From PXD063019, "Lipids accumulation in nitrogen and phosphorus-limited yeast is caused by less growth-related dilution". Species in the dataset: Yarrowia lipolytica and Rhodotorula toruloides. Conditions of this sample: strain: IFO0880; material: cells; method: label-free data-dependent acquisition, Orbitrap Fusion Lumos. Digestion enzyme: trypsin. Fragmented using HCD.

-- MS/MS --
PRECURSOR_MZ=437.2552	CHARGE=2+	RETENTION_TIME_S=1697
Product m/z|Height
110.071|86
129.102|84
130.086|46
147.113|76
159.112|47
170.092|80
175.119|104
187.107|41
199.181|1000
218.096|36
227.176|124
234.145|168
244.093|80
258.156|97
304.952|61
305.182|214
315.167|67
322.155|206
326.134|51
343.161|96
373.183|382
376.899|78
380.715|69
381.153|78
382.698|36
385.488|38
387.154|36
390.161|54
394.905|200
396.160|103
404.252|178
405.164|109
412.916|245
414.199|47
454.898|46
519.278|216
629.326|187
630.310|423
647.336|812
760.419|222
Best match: LIQDVASK
P(correct): 99%
Modified residues: none
Molecular formula: C38H68N10O13
Calculated monoisotopic mass: 872.4967 Da
Precursor error: -1.0 ppm
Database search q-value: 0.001
Stretches of unproven order: none
Assigned peaks: a2 199.181, y6 647.336, y6-17 630.310, y7 760.419, y5 519.278, y3 305.182, y6-18 629.326, y4 404.252, y2 234.145, b2 227.176, internal QDV 343.161, y1-18 129.102, internal QD 244.093, y1 147.113, y7(2+) 380.715, y6-18(2+) 315.167, internal QDVA 414.199, y1-17 130.086